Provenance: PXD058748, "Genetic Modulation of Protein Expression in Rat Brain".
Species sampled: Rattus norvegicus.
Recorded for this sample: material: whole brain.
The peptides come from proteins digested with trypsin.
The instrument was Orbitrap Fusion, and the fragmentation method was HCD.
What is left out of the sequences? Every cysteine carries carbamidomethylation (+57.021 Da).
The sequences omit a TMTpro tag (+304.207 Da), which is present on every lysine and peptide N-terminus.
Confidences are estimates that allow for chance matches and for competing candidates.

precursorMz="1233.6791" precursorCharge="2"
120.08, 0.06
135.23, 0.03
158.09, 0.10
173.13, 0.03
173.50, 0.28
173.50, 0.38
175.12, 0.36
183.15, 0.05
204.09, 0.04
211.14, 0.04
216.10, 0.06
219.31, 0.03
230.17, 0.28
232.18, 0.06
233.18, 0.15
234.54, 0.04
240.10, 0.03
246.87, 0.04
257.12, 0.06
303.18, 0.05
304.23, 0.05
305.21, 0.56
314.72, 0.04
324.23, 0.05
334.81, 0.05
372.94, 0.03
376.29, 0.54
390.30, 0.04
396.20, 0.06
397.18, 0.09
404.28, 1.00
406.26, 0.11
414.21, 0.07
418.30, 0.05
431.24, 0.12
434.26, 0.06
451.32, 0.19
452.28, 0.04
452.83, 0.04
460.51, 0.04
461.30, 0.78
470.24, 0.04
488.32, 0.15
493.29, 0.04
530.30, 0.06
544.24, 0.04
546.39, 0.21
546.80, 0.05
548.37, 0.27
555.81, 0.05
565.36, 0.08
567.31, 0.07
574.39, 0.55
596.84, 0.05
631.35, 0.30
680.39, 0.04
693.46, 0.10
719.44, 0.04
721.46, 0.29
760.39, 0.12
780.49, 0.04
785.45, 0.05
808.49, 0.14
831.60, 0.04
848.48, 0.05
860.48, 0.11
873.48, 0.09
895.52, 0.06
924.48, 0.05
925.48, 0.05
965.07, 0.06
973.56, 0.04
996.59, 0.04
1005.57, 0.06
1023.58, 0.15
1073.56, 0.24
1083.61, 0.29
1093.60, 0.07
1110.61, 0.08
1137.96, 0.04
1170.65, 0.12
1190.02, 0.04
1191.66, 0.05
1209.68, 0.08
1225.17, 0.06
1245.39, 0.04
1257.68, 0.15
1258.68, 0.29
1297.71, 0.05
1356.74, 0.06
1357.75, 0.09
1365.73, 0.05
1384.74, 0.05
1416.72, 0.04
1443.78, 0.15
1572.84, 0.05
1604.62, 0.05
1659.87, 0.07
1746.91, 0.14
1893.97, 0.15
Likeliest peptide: VGIFSSQSVSSPLLETVQQR
Match probability: 99%
Formula: C102[13C]7H181N27[15N]2O35
Monoisotopic mass: 2465.3450 Da
Mass error: -0.6 ppm
Bonds covered: 18 of 19
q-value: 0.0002
Organism: Rattus norvegicus
Residues whose order the peaks leave open: P12-L13
Peak labels:
404.28 b1
461.30 b2
305.21 whole tag
574.39 b3
376.29 a1
175.12 y1
631.35 y5
1083.61 y9
721.46 b4
546.39 a3
1023.58 b7
1443.78 y13
1257.68 y11
808.49 b5
1170.65 y10
431.24 y3
760.39 y6
158.09 y1-17
693.46 a4
873.48 y7
1357.75 y12+i
1110.61 b8
1209.68 b9
414.21 y3-17
1005.57 b7-18
895.52 b6
120.08 Imm-F
257.12 int(QQ)
1356.74 y12
1225.17 prec-17^2
216.10 int(SQ)
530.30 y4
324.23 int(PLL)
303.18 y2
1365.73 b11-18
1191.66 b9-18
183.15 int(PL-28)
780.49 a5
211.14 int(PL)